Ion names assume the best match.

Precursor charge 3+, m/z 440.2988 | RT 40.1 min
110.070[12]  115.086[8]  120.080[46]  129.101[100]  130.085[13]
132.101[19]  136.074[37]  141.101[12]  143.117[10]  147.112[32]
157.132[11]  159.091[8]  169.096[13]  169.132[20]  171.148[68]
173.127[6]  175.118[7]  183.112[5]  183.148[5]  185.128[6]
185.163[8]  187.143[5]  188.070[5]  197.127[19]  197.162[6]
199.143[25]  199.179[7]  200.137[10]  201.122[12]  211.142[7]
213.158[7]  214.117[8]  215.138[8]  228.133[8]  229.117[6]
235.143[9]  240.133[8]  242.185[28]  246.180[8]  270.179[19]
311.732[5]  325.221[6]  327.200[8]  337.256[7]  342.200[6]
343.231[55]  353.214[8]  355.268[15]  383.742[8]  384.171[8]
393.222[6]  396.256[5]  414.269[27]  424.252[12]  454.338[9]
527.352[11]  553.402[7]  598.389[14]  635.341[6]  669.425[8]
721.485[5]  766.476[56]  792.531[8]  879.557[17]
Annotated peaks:
  147.112 y1 +K
  246.180 y2 +V
  343.231 y3 +P
  414.269 y4 +A
  527.352 y5 +L
  598.389 y6 +A
  669.425 y7 +A
  766.476 y8 +P
  383.742 y8^2+
  879.557 y9 +L
  199.143 b2 +VV
  553.402 b5 +LKL
  721.485 b7 +PA
  792.531 b8 +A
  129.101 y1-H2O
  130.085 y1-NH3
  325.221 y3-H2O
  396.256 y4-H2O
  171.148 a2
  240.133 internal PAA
  327.200 internal AALA
  353.214 internal LPAA
  355.268 internal LKL
  424.252 internal PAALA
  454.338 internal VLKL
Sequence: VVLKLPAALAPVK
Estimated confidence: 0.99
Could also be: none found
Mods: none | Elemental formula: C64H115N15O14 | Precursor error: -0.2 ppm | Matched intensity: 55% | Observed mass: 1317.875 Da

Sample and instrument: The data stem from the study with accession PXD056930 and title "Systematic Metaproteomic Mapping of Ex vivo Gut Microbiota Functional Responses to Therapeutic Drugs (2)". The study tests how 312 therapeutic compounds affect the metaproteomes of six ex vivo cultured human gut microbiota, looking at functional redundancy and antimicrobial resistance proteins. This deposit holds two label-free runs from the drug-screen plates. Sample details: organism: human gut metagenome; material: feces (ex vivo cultured gut microbiota). Proteins were digested with trypsin. Acquired on Orbitrap Exploris 480 with HCD.